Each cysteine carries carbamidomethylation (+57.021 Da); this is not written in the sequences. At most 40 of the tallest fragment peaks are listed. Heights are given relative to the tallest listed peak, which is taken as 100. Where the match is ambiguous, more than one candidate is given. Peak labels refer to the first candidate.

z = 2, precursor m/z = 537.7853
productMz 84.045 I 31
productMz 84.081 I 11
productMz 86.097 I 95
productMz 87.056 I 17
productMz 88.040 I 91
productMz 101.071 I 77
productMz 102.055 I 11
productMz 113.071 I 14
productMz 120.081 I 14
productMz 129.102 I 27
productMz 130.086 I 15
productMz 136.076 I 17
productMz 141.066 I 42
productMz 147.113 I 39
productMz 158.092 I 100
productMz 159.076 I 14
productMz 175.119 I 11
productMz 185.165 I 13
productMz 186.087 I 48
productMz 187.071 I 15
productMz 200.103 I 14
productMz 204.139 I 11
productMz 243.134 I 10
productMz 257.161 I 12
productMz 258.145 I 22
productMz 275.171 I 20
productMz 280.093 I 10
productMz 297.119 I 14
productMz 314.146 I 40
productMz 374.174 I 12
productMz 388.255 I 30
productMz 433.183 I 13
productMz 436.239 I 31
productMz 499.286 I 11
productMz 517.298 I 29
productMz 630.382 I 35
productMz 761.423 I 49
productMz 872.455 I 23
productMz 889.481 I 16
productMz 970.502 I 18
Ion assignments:
a2 158.092
imm L/I 86.097
imm Q 101.071
y6 761.423
b2 186.087
b3 314.146
y1 147.113
y5 630.382
y7-H2O^2 436.239
imm E-H2O 84.045
y3 388.255
y4 517.298
y1-H2O 129.102
y7-NH3 872.455
y2-NH3 258.145
y2 275.171
a1 87.056
y7 889.481
y1-NH3 130.086
int AQ 200.103
b3-NH3 297.119
y2-H2O 257.161
int MIE 374.174
imm E 102.055
imm K-NH3 84.081
y4-H2O 499.286
int IE 243.134
Call: NAQMIELQK
Confidence: 99%
Lower-ranked matches: none close
PTMs: none | Theoretical neutral mass: 1073.5539 Da | Explained intensity: 75% | Backbone bonds with an ion: 7 of 8 | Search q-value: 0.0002 | Protein's organism: Porites lobata | Observed mass: 1073.556 Da

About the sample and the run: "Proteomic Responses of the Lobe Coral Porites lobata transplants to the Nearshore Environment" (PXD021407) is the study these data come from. Sample species: Porites lobata. Sample conditions: material: coral fragment; extract: host S9 post-mitochondrial protein fraction, tryptic digest. Proteins were cut into peptides with trypsin. Setup: Q Exactive, HCD.